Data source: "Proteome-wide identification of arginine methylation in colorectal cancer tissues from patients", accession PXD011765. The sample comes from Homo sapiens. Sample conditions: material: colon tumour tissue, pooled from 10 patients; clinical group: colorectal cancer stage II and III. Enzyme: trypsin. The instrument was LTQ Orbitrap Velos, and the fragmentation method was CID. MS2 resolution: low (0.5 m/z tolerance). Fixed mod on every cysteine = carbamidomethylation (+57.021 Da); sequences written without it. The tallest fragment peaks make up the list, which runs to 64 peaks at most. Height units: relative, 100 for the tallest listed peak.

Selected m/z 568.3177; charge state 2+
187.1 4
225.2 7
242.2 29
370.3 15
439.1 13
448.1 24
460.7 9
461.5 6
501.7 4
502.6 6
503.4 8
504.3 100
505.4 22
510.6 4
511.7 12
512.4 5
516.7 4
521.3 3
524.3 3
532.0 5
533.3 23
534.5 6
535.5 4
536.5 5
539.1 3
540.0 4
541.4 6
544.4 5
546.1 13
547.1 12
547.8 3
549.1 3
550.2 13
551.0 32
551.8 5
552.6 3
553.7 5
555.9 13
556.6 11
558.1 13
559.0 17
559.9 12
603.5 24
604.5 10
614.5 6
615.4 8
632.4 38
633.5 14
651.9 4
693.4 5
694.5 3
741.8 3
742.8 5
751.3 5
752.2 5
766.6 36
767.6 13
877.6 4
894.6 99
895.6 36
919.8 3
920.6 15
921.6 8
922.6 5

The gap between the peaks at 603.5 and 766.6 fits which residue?
The spacing comes out at 163.1. That corresponds to tyrosine (Y), residue mass 163.1.

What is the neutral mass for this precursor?
1134.621 Da, i.e. (m/z − 1.00728) × 2.

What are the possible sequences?
LQQYVPFAR[+14.0157] [confident, 99%]

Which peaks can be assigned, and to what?
* 225.2 = b2-NH3
* 242.2 = b2
* 370.3 = b3
* 448.1 = y7++
* 504.3 = y4
* 505.4 = y4 13C
* 533.3 = b4
* 603.5 = y5
* 604.5 = y5 13C
* 614.5 = b5-H2O
* 615.4 = b5-NH3
* 632.4 = b5
* 633.5 = b5 13C
* 766.6 = y6
* 767.6 = y6 13C
* 877.6 = y7-NH3
* 894.6 = y7
* 895.6 = y7 13C

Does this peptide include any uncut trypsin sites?
No site was missed.

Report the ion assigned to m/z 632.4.
m/z 632.4 corresponds to b5, i.e. the first 5 residues (LQQYV), charge 1+.

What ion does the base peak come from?
Ion: y4. m/z: 504.3. Corresponds to the last 4 residues (PFAR), charge 1+.

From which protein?
Pleckstrin homology domain-containing family G member 6 (PLEKHG6, Q3KR16), residues 53 to 61.